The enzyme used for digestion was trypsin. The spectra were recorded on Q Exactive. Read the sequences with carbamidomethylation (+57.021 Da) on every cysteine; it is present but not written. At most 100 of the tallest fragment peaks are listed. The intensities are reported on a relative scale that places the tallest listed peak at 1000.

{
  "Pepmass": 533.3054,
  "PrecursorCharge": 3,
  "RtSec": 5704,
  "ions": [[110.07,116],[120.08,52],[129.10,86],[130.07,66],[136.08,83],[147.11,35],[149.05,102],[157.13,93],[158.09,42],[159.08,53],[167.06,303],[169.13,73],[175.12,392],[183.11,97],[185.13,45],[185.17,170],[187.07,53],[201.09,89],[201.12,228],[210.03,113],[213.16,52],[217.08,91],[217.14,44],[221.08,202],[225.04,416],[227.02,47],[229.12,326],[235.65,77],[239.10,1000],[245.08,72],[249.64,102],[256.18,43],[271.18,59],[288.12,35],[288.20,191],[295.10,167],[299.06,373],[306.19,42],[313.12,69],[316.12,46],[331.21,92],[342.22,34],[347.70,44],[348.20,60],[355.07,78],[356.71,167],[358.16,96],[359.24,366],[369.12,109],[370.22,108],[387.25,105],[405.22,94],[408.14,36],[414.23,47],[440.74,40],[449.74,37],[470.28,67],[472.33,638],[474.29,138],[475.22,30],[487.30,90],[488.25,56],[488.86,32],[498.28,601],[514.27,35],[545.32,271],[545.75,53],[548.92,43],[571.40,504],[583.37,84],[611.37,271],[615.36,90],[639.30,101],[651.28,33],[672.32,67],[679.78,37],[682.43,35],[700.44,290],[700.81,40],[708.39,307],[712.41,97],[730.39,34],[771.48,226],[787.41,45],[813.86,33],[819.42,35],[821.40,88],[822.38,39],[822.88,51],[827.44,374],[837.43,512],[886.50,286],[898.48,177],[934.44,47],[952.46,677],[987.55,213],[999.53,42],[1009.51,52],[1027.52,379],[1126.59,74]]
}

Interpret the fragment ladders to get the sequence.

The precursor ion (m/z 533.3054, charge 3+) has a neutral mass of 1596.894 Da.

Start at 19.018 (water plus a proton) and follow the y series from the C-terminus:
y1 175.12: +156.10 = R
y2 288.20: +113.08 = L/I
y3 359.24: +71.04 = A
y4 472.33: +113.09 = L/I
y5 571.40: +99.07 = V
y6 700.44: +129.04 = E
y7 771.48: +71.04 = A
y8 886.50: +115.02 = D
y9 987.55: +101.05 = T
From the end of the y ladder to the whole peptide (MH+): 610.35 = an unread stretch

With a proton (1.007) as the starting point, the b ladder from the N-terminus reads:
b2 256.18: +255.17 = a gap that may be R + V (this step gives no order)
b3 370.22: +114.04 = N
b4 498.28: +128.06 = Q
b5 611.37: +113.09 = L/I
b6 712.41: +101.04 = T
b7 827.44: +115.03 = D
b8 898.48: +71.04 = A
b9 1027.52: +129.04 = E
b10 1126.59: +99.07 = V

These steps get as far as (255.17 Da)NQLTDAEVLALR, leaving the gaps open. L = Leu or Ile.

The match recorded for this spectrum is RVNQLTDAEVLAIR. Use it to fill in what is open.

255.17 Da is RV, whose residues add up to 255.170.
Whole peptide: calculated 1596.895 Da, measured 1596.894.

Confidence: 99%
Assigned peaks:
b2-NH3 2+	120.08
internal LA-CO	157.13
y1-NH3	158.09
internal DA-CO	159.08
y1	175.12
internal LA	185.13
internal VL-CO	185.17
internal DA	187.07
internal AE	201.09
internal EV-CO	201.12
internal VL	213.16
internal TD	217.08
internal EV	229.12
b4 2+	249.64
b2	256.18
y2-NH3	271.18
internal TDA	288.12
y2	288.20
b5 2+	306.19
internal DAE	316.12
y3-NH3	342.22
b6-H2O 2+	347.70
b6-NH3 2+	348.20
b6 2+	356.71
y3	359.24
b3	370.22
b7-H2O 2+	405.22
b7 2+	414.23
b8-H2O 2+	440.74
b8 2+	449.74
a4	470.28
y4	472.33
b4	498.28
b9 2+	514.27
y5	571.40
a5	583.37
b5	611.37
y6-H2O	682.43
y6	700.44
b6	712.41
y7	771.48
b7	827.44
y8	886.50
b8	898.48
y9	987.55
a9	999.53
b9-H2O	1009.51
b9	1027.52
b10	1126.59